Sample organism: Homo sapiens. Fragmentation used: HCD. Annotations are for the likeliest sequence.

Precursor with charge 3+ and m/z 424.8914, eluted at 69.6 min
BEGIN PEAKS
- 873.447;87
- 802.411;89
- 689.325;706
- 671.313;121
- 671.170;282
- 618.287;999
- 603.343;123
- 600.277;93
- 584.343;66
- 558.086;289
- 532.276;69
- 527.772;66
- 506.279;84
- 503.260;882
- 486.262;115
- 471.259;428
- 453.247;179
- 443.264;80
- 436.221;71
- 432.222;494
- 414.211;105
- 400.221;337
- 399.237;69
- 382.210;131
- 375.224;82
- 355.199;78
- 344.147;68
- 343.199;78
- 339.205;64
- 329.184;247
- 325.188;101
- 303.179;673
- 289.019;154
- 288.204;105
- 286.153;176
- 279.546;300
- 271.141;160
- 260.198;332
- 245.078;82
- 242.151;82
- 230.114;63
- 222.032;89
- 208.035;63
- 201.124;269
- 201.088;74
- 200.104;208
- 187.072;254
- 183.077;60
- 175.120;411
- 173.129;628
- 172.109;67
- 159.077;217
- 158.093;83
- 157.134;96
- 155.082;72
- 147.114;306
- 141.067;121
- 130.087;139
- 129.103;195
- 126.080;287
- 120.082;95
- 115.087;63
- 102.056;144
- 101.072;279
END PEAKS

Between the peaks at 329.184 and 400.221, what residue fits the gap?
Between the peaks lies a gap of 71.037, matching alanine (A), for which the residue mass is 71.037.

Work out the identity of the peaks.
[(175.12, "y1 +R"), (303.18, "y2 +Q"), (432.22, "y3 +E"), (503.26, "y4 +A"), (618.29, "y5 +D"), (689.33, "y6 +A"), (802.41, "y7 +I"), (873.45, "y8 +A"), (201.12, "b2 +SL"), (329.18, "b3 +Q"), (400.22, "b4 +A"), (471.26, "b5 +A"), (584.34, "b6 +I"), (158.09, "y1-17"), (286.15, "y2-17"), (414.21, "y3-18"), (600.28, "y5-18"), (671.31, "y6-18"), (527.77, "y10-18^2"), (382.21, "b4-18"), (453.25, "b5-18"), (173.13, "a2"), (443.26, "a5"), (159.08, "internal AD-28"), (172.11, "internal QA-28"), (183.08, "internal AE-18"), (187.07, "internal AD"), (200.10, "internal QA"), (201.09, "internal AE"), (242.15, "internal LQ"), (271.14, "internal QAA"), (101.07, "immonium Q"), (102.06, "immonium E")]

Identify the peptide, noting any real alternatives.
{"SLQAAIADAEQR": "99%"}

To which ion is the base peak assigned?
m/z 618.287 represents y5, namely the last 5 residues (DAEQR), charge 1+.

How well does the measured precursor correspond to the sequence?
The calculated m/z is 424.8896, so the error is +4.2 ppm.

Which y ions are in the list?
y1, y2, y3, y4, y5, y6, y7 and y8.

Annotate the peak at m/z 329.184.
m/z 329.184 is labelled b3, which refers to the first 3 residues (SLQ), charge 1+.